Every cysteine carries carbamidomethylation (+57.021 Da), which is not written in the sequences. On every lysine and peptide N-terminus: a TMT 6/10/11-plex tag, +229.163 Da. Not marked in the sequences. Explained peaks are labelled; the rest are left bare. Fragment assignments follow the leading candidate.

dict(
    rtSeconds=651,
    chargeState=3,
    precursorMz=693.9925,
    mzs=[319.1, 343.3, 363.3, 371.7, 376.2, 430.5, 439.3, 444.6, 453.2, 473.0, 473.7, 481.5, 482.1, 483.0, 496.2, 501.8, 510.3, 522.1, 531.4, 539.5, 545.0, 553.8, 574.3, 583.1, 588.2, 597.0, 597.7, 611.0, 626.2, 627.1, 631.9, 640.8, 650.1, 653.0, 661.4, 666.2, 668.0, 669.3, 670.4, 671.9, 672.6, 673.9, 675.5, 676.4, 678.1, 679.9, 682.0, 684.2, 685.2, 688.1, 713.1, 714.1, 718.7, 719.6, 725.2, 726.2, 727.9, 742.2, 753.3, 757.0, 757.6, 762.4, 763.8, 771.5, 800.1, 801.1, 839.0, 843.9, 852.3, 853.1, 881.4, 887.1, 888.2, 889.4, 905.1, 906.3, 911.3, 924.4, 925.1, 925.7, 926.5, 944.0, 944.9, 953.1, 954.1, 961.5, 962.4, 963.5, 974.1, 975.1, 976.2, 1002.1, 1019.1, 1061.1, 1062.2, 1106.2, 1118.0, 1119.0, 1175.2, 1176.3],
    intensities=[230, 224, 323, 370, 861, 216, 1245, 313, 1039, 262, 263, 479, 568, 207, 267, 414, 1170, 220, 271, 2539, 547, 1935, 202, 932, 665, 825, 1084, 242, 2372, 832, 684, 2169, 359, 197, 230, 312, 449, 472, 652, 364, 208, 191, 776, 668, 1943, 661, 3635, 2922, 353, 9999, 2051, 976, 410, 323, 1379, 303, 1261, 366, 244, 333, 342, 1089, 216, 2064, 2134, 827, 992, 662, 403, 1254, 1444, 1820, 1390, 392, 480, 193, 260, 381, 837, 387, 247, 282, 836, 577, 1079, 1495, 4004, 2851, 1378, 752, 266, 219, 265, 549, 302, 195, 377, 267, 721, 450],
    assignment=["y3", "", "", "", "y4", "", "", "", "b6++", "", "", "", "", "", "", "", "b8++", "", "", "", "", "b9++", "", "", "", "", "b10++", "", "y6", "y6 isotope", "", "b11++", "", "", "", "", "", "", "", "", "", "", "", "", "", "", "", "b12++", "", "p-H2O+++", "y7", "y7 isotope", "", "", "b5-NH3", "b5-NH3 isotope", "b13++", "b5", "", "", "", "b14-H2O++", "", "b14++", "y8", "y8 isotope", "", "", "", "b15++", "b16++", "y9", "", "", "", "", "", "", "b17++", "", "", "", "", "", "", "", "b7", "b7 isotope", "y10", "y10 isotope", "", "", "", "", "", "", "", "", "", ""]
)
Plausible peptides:
- RNQGGYGGSSSSSSYGSGR (0.99)
Modifications: only the fixed ones
Elemental formula: C80[13C]4H131N28[15N]O33
Bonds covered: 13 of 18
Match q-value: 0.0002
Protein's organism: Mus musculus
Measured neutral mass: 2078.956 Da
Order not shown by the fragments: R1-G5, G18-R19

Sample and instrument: The sample is from Mus musculus. Proteins were digested with trypsin. Note that fragmentation was by CID. MS2 resolution: low (0.5 m/z tolerance).